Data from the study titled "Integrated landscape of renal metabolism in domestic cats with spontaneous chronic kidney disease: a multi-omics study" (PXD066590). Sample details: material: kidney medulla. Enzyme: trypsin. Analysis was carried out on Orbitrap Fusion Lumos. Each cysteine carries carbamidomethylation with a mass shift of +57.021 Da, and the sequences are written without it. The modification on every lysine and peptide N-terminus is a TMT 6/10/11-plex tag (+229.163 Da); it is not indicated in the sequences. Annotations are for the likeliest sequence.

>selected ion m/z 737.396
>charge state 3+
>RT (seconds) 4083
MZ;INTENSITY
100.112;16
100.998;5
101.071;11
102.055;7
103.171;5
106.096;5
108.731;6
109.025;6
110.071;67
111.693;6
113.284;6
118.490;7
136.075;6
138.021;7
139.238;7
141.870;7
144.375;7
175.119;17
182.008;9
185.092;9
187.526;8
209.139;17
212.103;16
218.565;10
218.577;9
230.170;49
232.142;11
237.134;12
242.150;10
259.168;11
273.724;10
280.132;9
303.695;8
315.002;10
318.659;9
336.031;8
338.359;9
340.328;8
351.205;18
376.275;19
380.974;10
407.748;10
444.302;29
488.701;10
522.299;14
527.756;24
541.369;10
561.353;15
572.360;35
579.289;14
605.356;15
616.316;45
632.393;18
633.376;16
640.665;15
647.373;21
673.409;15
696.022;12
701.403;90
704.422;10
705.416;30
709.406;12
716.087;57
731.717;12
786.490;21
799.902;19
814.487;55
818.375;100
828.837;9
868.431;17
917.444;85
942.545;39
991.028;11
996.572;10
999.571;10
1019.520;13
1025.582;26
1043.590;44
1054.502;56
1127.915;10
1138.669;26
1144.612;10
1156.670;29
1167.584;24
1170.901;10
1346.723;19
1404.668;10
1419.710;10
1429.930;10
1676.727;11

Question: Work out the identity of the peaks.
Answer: y1 +R (175.119), y5 (616.316), y7 +SD (818.375), y8 +V (917.444), y9 +H (1054.502), y9 2+ (527.756), y10 +L (1167.584), b2 +TL (444.302), b3 +Q (572.360), b4 +E (701.403), b5 +L (814.487), b6 +Q (942.545), b7 +T (1043.590), b8 +L (1156.670), b9 2+ +H (647.373), b7-H2O (1025.582), b8-H2O (1138.669), a4 (673.409), a5 (786.490), precursor-NH3 3+ (731.717), internal-HV-CO (209.139), internal-HV (237.134), internal-LQ (242.150), immonium Q (101.071), immonium E (102.055), immonium H (110.071), intact tag (230.170)

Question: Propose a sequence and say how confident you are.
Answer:
* TLQELQTLHVSDQNAQR: 0.99

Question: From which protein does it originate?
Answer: Vitellogenin domain-containing protein (APOB, A0ABI7X5H2), residues 323 to 339.

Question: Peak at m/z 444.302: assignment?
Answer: That's b2 at m/z 444.302, in other words the first 2 residues (TL), charge 1+.

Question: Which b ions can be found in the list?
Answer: b2, b3, b4, b5, b6, b7, b8 and b9.